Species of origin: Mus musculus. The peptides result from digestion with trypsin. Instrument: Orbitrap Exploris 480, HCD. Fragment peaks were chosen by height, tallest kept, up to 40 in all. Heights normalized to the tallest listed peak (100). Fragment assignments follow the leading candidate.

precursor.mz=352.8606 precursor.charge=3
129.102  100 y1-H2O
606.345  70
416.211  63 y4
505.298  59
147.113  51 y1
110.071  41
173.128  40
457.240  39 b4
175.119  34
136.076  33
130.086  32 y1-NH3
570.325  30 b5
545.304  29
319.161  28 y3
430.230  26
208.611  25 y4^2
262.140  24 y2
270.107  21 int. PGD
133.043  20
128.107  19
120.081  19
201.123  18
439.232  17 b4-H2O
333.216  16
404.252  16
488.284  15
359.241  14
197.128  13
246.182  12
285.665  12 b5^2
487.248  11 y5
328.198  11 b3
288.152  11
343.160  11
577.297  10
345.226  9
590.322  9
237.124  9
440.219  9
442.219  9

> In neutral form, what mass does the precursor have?
1055.560 Da, the result of (m/z minus 1.00728) times 3.

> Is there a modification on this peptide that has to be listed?
None.

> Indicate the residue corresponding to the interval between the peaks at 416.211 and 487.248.
The spacing comes out at 71.037. That corresponds to alanine (A), residue mass 71.037.

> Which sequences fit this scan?
KAQEIAPGDK
Conf.: 0.99
Could also be: none

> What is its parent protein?
Peptidyl-prolyl cis-trans isomerase D (Ppid, Q9CR16), residues 332 to 341.

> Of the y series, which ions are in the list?
y1, y2, y3, y4 and y5.

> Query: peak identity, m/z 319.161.
That peak, m/z 319.161, is y3: the last 3 residues (GDK), charge 1+.

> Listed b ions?
b3, b4 and b5.